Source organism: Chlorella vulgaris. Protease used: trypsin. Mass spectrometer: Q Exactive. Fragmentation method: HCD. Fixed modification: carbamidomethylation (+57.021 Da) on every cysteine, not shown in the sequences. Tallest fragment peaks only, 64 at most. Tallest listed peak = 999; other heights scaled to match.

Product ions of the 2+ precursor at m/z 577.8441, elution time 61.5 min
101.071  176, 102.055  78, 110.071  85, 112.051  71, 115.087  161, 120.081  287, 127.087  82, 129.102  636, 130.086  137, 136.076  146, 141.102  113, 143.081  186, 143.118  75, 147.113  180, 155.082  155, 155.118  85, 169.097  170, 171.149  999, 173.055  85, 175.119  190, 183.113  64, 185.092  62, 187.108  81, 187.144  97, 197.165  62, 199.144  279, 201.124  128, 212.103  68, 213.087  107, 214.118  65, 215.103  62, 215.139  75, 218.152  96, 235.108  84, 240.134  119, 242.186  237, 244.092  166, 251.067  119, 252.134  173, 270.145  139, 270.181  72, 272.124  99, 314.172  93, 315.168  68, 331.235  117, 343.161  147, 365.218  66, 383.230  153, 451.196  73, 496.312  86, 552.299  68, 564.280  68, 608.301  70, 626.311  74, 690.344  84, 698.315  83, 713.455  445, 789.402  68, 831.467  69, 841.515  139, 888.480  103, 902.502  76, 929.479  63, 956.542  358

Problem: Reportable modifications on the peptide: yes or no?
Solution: Nope.

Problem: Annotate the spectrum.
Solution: y1-H2O 129.102; y1-NH3 130.086; y1 147.113; a2 171.149; b2 199.144; y2-NH3 201.124; y2 218.152; internal APA 240.134; internal DGA 244.092; internal PAT-H2O 252.134; internal PAT 270.145; internal VDG 272.124; b3 314.172; y3 331.235; internal VDGA 343.161; internal PATI 383.230; internal PATIL 496.312; y7 713.455; y9 841.515; y10 956.542

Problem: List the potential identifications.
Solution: VVDGAPATILAK (99%)

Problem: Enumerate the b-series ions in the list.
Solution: b2 and b3.

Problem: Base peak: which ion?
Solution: Peak at m/z 171.149, assigned a2: the first 2 residues (VV), charge 1+, minus CO.